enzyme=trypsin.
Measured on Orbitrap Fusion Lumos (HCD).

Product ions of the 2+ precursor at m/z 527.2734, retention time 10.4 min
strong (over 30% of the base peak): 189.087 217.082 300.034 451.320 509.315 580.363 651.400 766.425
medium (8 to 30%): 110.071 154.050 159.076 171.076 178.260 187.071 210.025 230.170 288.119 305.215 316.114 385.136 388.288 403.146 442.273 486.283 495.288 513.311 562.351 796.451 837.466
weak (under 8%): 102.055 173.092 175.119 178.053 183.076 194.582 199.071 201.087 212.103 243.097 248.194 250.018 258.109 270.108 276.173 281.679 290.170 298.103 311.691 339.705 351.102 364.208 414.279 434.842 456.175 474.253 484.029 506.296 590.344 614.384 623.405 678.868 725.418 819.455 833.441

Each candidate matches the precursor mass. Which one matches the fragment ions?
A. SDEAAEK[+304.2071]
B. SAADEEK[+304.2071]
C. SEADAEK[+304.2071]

Answer: C

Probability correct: 98%
Ions assigned: 102.055 is imm. E, 159.076 is AD-CO internal, 173.092 is EA-CO internal, 183.076 is EA-H2O internal, 187.071 is AD internal, 189.087 is a2, 199.071 is b2-H2O, 201.087 is EA internal, 217.082 is b2, 258.109 is ADA internal, 270.108 is b3-H2O, 288.119 is b3, 298.103 is EAD-H2O internal, 305.215 is tag ion, 316.114 is EAD internal, 385.136 is b4-H2O, 403.146 is b4, 451.320 is y1, 456.175 is b5-H2O, 562.351 is y2-H2O, 580.363 is y2, 651.400 is y3, 766.425 is y4, 819.455 is y5-H2O, 837.466 is y5